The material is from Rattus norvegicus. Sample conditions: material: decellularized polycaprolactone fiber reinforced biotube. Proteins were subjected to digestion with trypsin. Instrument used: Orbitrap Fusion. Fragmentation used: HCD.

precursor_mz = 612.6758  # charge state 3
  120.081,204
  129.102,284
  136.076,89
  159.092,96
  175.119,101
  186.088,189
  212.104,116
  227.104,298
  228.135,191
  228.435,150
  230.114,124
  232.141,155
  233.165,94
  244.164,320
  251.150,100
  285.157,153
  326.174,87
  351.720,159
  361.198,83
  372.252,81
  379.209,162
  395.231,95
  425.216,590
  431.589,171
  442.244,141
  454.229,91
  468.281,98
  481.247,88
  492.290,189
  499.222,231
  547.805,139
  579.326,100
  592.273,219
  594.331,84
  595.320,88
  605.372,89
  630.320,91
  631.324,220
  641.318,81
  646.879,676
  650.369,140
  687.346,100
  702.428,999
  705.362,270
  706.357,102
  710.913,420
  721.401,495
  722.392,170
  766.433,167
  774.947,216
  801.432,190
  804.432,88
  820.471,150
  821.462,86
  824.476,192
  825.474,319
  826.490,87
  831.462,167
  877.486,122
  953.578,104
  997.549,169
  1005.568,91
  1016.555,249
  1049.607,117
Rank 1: LHTQVAAVGQEPLLFGR (almost certain)
Mods: none; Precursor error: +0.1 ppm; Share of listed intensity explained: 34%; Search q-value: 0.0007; Precursor neutral mass: 1835.006 Da
Peaks accounted for:
  120.081,204 [imm. F]
  129.102,284 [?]
  136.076,89 [?]
  159.092,96 [?]
  175.119,101 [y1]
  186.088,189 [?]
  212.104,116 [?]
  227.104,298 [?]
  228.135,191 [AVG internal]
  228.435,150 [?]
  230.114,124 [?]
  232.141,155 [y2]
  233.165,94 [?]
  244.164,320 [?]
  251.150,100 [b2]
  285.157,153 [VGQ internal]
  326.174,87 [?]
  351.720,159 [y6^2]
  361.198,83 [b7^2]
  372.252,81 [?]
  379.209,162 [y3]
  395.231,95 [?]
  425.216,590 [?]
  431.589,171 [?]
  442.244,141 [?]
  454.229,91 [?]
  468.281,98 [?]
  481.247,88 [?]
  492.290,189 [y4]
  499.222,231 [?]
  547.805,139 [?]
  579.326,100 [b5]
  592.273,219 [?]
  594.331,84 [?]
  595.320,88 [?]
  605.372,89 [y5]
  630.320,91 [?]
  631.324,220 [?]
  641.318,81 [?]
  646.879,676 [?]
  650.369,140 [b6]
  687.346,100 [?]
  702.428,999 [y6]
  705.362,270 [?]
  706.357,102 [?]
  710.913,420 [?]
  721.401,495 [b7]
  722.392,170 [?]
  766.433,167 [?]
  774.947,216 [?]
  801.432,190 [?]
  804.432,88 [?]
  820.471,150 [b8]
  821.462,86 [?]
  824.476,192 [?]
  825.474,319 [?]
  826.490,87 [?]
  831.462,167 [y7]
  877.486,122 [b9]
  953.578,104 [?]
  997.549,169 [?]
  1005.568,91 [?]
  1016.555,249 [y9]
  1049.607,117 [?]